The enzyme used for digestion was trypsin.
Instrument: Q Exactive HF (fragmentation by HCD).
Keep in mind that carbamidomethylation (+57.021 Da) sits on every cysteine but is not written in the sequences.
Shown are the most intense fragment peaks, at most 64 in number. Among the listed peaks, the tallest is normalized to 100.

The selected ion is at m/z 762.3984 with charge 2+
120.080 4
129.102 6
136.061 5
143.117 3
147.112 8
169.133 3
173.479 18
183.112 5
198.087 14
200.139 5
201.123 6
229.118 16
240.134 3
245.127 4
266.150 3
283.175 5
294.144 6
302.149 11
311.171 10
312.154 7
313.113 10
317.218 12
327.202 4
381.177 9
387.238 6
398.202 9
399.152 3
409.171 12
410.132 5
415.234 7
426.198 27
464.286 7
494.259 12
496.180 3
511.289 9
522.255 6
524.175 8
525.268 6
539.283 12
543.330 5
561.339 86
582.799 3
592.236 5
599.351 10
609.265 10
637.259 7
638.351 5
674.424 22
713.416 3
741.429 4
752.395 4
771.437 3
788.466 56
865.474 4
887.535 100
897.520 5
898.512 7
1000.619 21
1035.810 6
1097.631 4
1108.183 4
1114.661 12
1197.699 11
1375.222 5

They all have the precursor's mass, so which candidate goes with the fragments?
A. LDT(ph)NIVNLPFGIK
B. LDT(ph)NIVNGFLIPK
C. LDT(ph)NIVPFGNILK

A, sequence LDT(ph)NIVNLPFGIK. Matched b and y ions per candidate: 13 for A, 10 for B and 9 for C.

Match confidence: 0.99
Fragment ions:
120.080	Imm-F
129.102	y1-18
147.112	y1
201.123	a2
229.118	b2
245.127	internal PF
302.149	internal PFG
312.154	b3-98
317.218	y3
327.202	internal NIV
410.132	b3
415.234	internal LPFG
426.198	b4-98
464.286	y4
496.180	a4
524.175	b4
539.283	b5-98
561.339	y5
599.351	y11-98^2
609.265	a5
637.259	b5
638.351	b6-98
674.424	y6
752.395	b7-98
771.437	y7-17
788.466	y7
865.474	b8-98
887.535	y8
1000.619	y9
1097.631	y10-17
1114.661	y10
1197.699	y11-98